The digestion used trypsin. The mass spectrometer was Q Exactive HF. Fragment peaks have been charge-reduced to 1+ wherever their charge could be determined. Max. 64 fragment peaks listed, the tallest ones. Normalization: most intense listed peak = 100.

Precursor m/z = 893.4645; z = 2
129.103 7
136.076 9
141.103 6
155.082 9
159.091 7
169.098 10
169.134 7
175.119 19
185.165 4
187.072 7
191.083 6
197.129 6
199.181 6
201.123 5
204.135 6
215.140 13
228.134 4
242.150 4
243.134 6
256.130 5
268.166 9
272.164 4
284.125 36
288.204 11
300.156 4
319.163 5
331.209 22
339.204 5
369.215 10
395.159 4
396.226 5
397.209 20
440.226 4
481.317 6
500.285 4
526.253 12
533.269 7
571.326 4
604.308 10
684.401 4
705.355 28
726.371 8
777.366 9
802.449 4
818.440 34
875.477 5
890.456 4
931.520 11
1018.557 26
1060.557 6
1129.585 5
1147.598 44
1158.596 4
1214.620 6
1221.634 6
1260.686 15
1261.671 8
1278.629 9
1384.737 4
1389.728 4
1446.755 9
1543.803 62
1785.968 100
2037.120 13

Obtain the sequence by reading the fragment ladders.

The 2+ precursor ion, m/z 893.4645, has neutral mass 1784.914 Da.

y ladder as read from the C-terminus, with water plus a proton (19.018) as the base:
y1 175.119: +156.101 = R
y? 331.209: +156.090 = a gap that may be R, or G + V (this step gives no order)
y? 533.269: +202.060 = a gap that may be A + M, or D + S (this step gives no order)
y? 604.308: +71.039 = A
y? 705.355: +101.047 = T
y? 818.440: +113.085 = L/I
y? 931.520: +113.080 = L/I
y? 1018.557: +87.037 = S
y? 1147.598: +129.041 = E
y? 1260.686: +113.088 = L/I
y? 1389.728: +129.042 = E
y? 1446.755: +57.027 = G
y? 1543.803: +97.048 = P
From the last y ion to the whole peptide (MH+): 242.12 = a gap that may be E + L/I, or K + N, or N + Q (this step gives no order)

b ladder as read from the N-terminus, with a proton (1.007) as the base:
b2 243.134: +242.127 = a gap that may be E + L/I, or K + N (this step gives no order)
b4 397.209: +154.075 = a gap that may be G + P (this step gives no order)
b5 526.253: +129.044 = E

Putting the steps together: (242.127 Da)PGELESLLTA(202.060 Da)(156.090 Da)R. This is not a full sequence. Read L as L or I.

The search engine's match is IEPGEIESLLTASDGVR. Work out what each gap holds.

- IE: calculated 242.127, observed 242.127
- SD: calculated 202.059, observed 202.060
- GV: calculated 156.090, observed 156.090
Its calculated mass is 1784.916 Da, and the precursor gives 1784.914.

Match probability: 99%
Ions assigned:
internal PG 155.082
y1 175.119
internal GE 187.072
internal SL 201.123
a2 215.140
b2 243.134
internal EPG 284.125
internal GEI 300.156
y3 331.209
a4 369.215
b4 397.209
b5 526.253
y5 533.269
y6 604.308
y7 705.355
y8 818.440
y9 931.520
y10 1018.557
y11-H2O 1129.585
y11 1147.598
y12 1260.686
y13 1389.728
y14 1446.755
y15 1543.803